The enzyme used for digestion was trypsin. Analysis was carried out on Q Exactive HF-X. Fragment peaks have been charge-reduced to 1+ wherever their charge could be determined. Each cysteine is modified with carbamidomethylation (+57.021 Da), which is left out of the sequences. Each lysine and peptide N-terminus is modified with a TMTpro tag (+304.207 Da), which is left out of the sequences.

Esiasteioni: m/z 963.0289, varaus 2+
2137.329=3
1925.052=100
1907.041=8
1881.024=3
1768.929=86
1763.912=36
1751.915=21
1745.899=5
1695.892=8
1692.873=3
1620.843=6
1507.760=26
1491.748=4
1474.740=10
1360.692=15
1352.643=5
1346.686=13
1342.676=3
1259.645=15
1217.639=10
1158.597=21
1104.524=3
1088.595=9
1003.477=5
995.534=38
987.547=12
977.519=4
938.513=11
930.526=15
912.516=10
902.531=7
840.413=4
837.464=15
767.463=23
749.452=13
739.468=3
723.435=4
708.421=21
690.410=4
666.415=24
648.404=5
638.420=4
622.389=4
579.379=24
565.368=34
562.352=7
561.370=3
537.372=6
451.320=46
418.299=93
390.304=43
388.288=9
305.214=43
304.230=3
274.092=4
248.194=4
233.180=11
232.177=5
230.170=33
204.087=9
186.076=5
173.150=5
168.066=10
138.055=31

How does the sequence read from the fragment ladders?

The 2+ precursor ion, m/z 963.0289, has neutral mass 1924.043 Da.

y ions read from the C-terminal end; the starting point is water plus a proton (19.018):
y1 451.320: +432.302 = K(+304.21)
y2 579.379: +128.059 = Q
y3 708.421: +129.042 = E
y4 837.464: +129.043 = E
y5 938.513: +101.049 = T
y6 995.534: +57.021 = G
y7 1158.597: +163.063 = Y
y8 1259.645: +101.048 = T
y9 1360.692: +101.047 = T
y10 1507.760: +147.068 = F
Mass difference, last y ion to MH+: 417.29 = L/I with the terminal +304.21

b ions in order from the N-terminus, measured from a proton (1.007):
b1 418.299: +417.292 = L/I with the terminal +304.21
b2 565.368: +147.069 = F
b3 666.415: +101.047 = T
b4 767.463: +101.048 = T
b5 930.526: +163.063 = Y
b6 987.547: +57.021 = G
b7 1088.595: +101.048 = T
b8 1217.639: +129.044 = E
b9 1346.686: +129.047 = E
b10 1474.740: +128.054 = Q
What remains between the final b ion and the whole peptide (MH+, less water)? 432.30 = K(+304.21)

Matched peptide: IFTTYGTEEQK. Calculated mass: 1924.044 Da. The mass differences alone cannot distinguish L from I.

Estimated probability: 99%
What each peak is:
tag ion: 305.214
a1: 390.304
b1: 418.299
y1: 451.320
a2: 537.372
y2-H2O: 561.370
y2-NH3: 562.352
b2: 565.368
y2: 579.379
a3: 638.420
b3-H2O: 648.404
b3: 666.415
y3-H2O: 690.410
y3: 708.421
a4: 739.468
b4-H2O: 749.452
b4: 767.463
y4: 837.464
a5: 902.531
b5-H2O: 912.516
b5: 930.526
y5: 938.513
y6-H2O: 977.519
b6: 987.547
y6: 995.534
b7: 1088.595
y7: 1158.597
b8: 1217.639
y8: 1259.645
y9-H2O: 1342.676
b9: 1346.686
y9: 1360.692
b10: 1474.740
y10: 1507.760
precursor: 1925.052